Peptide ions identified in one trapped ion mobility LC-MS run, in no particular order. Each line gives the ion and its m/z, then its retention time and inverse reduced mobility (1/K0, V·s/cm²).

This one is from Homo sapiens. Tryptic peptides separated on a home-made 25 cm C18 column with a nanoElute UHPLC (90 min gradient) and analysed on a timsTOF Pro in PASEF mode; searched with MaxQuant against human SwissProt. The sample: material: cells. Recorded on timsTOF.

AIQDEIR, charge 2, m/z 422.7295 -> 1/K0 0.790, RT 18.3 min
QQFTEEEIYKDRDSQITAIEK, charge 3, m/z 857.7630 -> 1/K0 1.012, RT 39.7 min
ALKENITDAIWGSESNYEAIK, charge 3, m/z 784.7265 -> 1/K0 0.983, RT 61.7 min
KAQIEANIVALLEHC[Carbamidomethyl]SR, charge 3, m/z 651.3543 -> 1/K0 0.944, RT 63.5 min
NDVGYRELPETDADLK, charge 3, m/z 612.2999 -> 1/K0 0.915, RT 41.1 min
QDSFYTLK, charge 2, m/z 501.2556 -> 1/K0 0.871, RT 34.2 min
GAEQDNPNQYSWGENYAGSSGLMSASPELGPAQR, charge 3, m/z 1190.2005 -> 1/K0 1.102, RT 63.9 min
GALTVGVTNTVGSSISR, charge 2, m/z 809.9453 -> 1/K0 1.041, RT 44.9 min
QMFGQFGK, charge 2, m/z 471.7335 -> 1/K0 0.821, RT 35.9 min
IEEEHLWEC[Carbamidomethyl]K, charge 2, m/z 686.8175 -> 1/K0 0.982, RT 28.5 min
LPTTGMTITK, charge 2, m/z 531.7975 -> 1/K0 0.860, RT 31.5 min
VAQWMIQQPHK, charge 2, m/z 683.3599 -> 1/K0 1.000, RT 31.2 min
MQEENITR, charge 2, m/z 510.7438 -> 1/K0 0.847, RT 10.9 min
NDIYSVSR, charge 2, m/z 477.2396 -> 1/K0 0.814, RT 18.8 min
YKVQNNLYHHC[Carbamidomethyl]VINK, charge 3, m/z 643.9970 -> 1/K0 0.871, RT 15.2 min
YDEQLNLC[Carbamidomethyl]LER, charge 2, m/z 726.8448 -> 1/K0 1.007, RT 47.7 min
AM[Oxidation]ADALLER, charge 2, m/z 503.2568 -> 1/K0 0.851, RT 26.1 min
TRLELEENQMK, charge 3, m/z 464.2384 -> 1/K0 0.786, RT 21.7 min
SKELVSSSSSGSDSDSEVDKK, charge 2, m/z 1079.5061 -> 1/K0 1.222, RT 7.8 min
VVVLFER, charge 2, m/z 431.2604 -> 1/K0 0.798, RT 45.8 min
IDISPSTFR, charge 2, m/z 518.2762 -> 1/K0 0.854, RT 43.2 min
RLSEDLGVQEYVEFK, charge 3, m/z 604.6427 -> 1/K0 0.830, RT 54.2 min
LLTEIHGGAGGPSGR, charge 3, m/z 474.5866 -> 1/K0 0.762, RT 20.3 min
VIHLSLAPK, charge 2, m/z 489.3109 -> 1/K0 0.897, RT 33.6 min
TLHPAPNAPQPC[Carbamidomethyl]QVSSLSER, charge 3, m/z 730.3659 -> 1/K0 0.907, RT 31.1 min
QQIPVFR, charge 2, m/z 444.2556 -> 1/K0 0.819, RT 35.9 min
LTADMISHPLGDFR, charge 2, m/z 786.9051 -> 1/K0 1.059, RT 54.6 min
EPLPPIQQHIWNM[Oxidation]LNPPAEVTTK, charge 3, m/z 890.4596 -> 1/K0 0.999, RT 67.5 min
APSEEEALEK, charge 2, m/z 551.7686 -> 1/K0 0.867, RT 13.8 min
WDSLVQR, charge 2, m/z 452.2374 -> 1/K0 0.797, RT 28.6 min
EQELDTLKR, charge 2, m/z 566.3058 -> 1/K0 0.900, RT 14.2 min
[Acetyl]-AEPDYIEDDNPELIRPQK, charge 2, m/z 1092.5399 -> 1/K0 1.242, RT 53.3 min
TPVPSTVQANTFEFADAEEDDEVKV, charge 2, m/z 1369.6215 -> 1/K0 1.346, RT 67.9 min
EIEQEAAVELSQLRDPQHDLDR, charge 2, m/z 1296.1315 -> 1/K0 1.322, RT 55.8 min
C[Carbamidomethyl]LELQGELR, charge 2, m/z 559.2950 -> 1/K0 0.920, RT 48.2 min
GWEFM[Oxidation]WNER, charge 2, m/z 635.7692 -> 1/K0 0.915, RT 58.6 min
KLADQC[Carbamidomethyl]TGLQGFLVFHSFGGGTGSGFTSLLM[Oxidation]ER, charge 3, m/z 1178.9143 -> 1/K0 1.140, RT 82.5 min
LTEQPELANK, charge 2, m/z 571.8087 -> 1/K0 0.900, RT 17.3 min
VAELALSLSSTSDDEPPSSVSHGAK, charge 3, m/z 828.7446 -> 1/K0 1.035, RT 47.0 min
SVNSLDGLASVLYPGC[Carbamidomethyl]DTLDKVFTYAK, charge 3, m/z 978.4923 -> 1/K0 1.072, RT 85.9 min
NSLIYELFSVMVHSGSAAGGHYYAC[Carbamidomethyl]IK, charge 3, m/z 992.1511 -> 1/K0 1.222, RT 88.3 min
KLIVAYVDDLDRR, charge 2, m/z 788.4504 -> 1/K0 1.095, RT 43.7 min
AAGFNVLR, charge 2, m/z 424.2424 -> 1/K0 0.802, RT 35.5 min
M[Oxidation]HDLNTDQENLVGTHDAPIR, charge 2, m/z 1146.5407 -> 1/K0 1.230, RT 29.1 min
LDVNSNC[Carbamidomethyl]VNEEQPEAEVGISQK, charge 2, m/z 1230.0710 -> 1/K0 1.268, RT 39.3 min
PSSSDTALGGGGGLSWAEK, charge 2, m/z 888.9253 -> 1/K0 1.104, RT 46.0 min
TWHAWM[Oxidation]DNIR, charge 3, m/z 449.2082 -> 1/K0 0.772, RT 33.3 min
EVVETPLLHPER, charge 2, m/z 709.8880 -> 1/K0 0.994, RT 37.2 min
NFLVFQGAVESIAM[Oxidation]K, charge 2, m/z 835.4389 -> 1/K0 1.094, RT 77.1 min
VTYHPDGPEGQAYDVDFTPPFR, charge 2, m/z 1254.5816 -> 1/K0 1.287, RT 60.7 min
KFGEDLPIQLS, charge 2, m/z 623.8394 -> 1/K0 0.938, RT 61.7 min
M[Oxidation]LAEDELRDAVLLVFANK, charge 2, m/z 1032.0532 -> 1/K0 1.219, RT 86.2 min
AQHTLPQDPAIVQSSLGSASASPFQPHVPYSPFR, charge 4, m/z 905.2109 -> 1/K0 1.028, RT 68.9 min
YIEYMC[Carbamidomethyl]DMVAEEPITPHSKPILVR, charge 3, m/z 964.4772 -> 1/K0 1.063, RT 61.5 min
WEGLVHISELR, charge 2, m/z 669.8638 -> 1/K0 1.010, RT 52.7 min
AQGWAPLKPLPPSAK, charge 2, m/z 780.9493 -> 1/K0 1.104, RT 41.0 min
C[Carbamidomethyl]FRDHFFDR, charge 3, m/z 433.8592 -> 1/K0 0.770, RT 27.1 min
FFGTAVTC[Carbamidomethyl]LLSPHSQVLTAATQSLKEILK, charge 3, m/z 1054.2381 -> 1/K0 1.299, RT 88.4 min
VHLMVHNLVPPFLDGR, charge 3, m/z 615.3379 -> 1/K0 0.847, RT 65.1 min
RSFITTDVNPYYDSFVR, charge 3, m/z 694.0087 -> 1/K0 0.891, RT 61.3 min
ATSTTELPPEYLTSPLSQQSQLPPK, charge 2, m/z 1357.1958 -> 1/K0 1.349, RT 65.0 min
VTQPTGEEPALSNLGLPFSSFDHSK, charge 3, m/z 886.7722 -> 1/K0 1.010, RT 73.6 min
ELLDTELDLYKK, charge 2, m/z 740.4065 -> 1/K0 1.050, RT 52.2 min
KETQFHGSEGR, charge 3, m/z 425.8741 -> 1/K0 0.757, RT 6.5 min
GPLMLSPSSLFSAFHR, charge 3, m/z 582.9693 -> 1/K0 0.873, RT 82.2 min
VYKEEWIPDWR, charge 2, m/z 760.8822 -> 1/K0 1.038, RT 54.6 min
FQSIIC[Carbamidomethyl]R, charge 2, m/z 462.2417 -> 1/K0 0.818, RT 30.4 min
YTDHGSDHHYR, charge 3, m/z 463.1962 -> 1/K0 0.790, RT 6.3 min
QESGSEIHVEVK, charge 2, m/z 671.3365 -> 1/K0 0.975, RT 17.0 min
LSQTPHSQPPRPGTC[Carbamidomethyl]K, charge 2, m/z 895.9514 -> 1/K0 1.094, RT 7.5 min